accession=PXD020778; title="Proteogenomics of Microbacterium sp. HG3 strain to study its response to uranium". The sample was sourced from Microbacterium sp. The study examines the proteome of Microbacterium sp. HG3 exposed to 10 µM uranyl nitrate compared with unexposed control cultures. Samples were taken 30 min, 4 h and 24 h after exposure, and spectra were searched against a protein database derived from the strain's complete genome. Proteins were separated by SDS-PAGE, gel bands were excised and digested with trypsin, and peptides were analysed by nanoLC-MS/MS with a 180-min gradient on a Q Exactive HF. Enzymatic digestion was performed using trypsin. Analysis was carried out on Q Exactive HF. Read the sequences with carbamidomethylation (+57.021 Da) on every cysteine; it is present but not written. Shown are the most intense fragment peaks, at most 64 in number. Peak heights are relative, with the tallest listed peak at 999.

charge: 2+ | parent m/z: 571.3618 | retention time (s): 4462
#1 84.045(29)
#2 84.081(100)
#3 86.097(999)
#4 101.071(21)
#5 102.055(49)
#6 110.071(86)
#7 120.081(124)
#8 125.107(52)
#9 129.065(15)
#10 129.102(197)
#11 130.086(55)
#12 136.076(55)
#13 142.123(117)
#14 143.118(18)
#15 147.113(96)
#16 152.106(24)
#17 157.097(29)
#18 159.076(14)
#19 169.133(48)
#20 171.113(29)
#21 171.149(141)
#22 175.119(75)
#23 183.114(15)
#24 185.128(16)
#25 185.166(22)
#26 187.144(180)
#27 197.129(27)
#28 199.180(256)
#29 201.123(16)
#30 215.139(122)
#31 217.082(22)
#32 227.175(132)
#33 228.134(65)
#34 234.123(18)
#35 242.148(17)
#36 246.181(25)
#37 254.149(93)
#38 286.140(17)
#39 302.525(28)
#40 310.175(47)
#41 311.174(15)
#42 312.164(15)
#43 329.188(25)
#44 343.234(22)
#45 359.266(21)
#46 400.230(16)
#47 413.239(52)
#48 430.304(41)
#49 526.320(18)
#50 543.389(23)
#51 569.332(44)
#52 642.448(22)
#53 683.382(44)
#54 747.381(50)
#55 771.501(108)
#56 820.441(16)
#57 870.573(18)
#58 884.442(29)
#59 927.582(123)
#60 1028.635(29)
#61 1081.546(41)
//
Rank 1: LTGVEVIAIVK [very strong, 99%]
PTMs: none; Error: -2.4 ppm; Bonds covered: 10 of 10; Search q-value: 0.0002; Stretches of unproven order: none
Fragment assignments: L/I immonium (86.097); y(1)-H2O (129.102); a(2) (187.144); y(9) (927.582); b(2) (215.139); y(7) (771.501); K-NH3 immonium (84.081); y(1) (147.113); b(3)-H2O (254.149); y(1)-NH3 (130.086); internal EVIA (413.239); E immonium (102.055); y(4) (430.304); y(10) (1028.635); E-H2O immonium (84.045); internal GV (157.097); b(2)-H2O (197.129); y(2) (246.181); y(5) (543.389); y(6) (642.448); y(3) (359.266); y(8) (870.573); internal GVE (286.140); internal IA (185.128); internal TG (159.076)